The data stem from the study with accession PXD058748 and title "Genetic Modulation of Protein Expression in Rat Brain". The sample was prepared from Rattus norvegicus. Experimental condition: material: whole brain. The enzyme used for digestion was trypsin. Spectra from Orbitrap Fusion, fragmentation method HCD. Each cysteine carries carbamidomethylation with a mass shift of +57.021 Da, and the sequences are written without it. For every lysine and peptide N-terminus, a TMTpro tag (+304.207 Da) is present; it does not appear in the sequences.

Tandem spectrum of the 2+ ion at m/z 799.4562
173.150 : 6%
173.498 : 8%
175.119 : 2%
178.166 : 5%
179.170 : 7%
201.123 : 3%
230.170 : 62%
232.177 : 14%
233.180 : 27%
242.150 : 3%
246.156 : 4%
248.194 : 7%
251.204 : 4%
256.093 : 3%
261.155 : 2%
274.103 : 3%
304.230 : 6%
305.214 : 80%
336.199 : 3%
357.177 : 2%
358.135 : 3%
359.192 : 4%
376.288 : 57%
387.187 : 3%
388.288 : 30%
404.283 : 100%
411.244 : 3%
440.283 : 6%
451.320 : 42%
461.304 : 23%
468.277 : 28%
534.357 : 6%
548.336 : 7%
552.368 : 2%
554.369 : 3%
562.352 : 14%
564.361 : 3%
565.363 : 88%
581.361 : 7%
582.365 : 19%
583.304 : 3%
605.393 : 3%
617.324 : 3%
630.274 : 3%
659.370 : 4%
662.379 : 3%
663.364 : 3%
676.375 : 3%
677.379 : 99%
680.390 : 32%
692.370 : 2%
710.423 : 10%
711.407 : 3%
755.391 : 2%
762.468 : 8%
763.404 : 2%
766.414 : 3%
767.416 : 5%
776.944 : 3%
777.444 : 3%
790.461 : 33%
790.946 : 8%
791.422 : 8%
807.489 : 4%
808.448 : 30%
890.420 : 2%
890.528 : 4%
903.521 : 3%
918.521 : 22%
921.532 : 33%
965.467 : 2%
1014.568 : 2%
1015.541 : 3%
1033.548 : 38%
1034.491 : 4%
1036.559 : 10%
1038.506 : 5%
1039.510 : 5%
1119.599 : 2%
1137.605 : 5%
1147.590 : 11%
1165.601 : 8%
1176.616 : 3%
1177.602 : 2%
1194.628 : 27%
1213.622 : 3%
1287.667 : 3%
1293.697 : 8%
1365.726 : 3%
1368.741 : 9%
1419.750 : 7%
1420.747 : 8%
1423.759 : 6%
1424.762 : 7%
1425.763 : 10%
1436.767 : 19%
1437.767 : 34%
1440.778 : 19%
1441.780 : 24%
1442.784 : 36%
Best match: VGTDIQDNK
ID confidence: almost certain
Intensity explained: 61%
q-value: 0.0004
Measured neutral mass: 1596.898 Da
Fragment annotation: 451.320 -> y1; 565.363 -> y2; 680.390 -> y3; 808.448 -> y4; 921.532 -> y5; 1036.559 -> y6; 1137.605 -> y7; 1194.628 -> y8; 404.283 -> b1; 461.304 -> b2; 562.352 -> b3; 677.379 -> b4; 790.461 -> b5; 918.521 -> b6; 1033.548 -> b7; 1147.590 -> b8; 548.336 -> y2-NH3; 662.379 -> y3-H2O; 663.364 -> y3-NH3; 791.422 -> y4-NH3; 903.521 -> y5-H2O; 1119.599 -> y7-H2O; 1176.616 -> y8-H2O; 1177.602 -> y8-NH3; 659.370 -> b4-H2O; 1015.541 -> b7-H2O; 376.288 -> a1; 534.357 -> a3; 762.468 -> a5; 890.528 -> a6; 790.946 -> precursor-NH3++; 242.150 -> int. IQ; 256.093 -> int. GTD-H2O; 274.103 -> int. GTD; 357.177 -> int. DIQ; 358.135 -> int. QDN; 387.187 -> int. GTDI; 305.214 -> intact tag